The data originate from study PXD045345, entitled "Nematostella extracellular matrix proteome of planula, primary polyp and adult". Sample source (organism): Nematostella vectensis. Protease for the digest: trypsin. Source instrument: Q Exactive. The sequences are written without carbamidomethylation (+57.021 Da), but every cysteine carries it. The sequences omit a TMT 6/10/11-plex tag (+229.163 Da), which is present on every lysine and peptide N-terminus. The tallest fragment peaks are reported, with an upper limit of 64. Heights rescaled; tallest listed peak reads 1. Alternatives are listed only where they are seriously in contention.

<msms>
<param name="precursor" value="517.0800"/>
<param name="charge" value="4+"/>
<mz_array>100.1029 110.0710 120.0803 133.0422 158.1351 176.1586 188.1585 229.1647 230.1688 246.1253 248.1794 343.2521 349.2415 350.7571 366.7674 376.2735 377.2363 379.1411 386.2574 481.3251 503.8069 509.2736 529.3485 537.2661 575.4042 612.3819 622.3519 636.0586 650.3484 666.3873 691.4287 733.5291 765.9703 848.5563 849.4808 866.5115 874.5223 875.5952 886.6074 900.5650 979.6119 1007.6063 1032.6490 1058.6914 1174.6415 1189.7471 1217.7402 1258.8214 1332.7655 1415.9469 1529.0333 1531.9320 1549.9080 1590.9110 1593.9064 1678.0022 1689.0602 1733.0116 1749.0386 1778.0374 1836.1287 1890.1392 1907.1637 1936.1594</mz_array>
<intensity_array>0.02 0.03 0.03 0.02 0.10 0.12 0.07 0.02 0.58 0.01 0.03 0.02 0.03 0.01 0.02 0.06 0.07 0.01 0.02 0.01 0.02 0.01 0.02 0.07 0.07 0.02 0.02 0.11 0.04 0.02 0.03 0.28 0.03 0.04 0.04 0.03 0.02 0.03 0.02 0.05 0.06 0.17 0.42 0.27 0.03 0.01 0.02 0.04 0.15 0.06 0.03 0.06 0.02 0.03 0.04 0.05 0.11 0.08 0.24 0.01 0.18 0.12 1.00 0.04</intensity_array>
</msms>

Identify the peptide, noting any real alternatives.
FCIKPIDKK (99%)

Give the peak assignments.
cleaved tag	230.1688
y2	733.5291
y5	1058.6914
b4	1007.6063
b7	1332.7655
y8	1689.0602
b2	537.2661
b1	377.2363
y1	376.2735
y6	1415.9469
a4	979.6119
y3	848.5563
b3	650.3484
y7	1529.0333
a1	349.2415
F immonium	120.0803
b6	1217.7402
C(cam) immonium	133.0422
a3	622.3519
a2	509.2736
y4^2	481.3251
a6	1189.7471

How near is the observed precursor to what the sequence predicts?
Theoretical m/z 517.0808; mass error -1.5 ppm.

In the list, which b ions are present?
b1, b2, b3, b4, b6 and b7.

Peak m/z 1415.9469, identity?
m/z 1415.9469: y6, the last 6 residues (KPIDKK), charge 1+.

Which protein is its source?
FERM domain-containing protein (NEMVEDRAFT_v1g247943, A7SXF9), residues 257 to 265.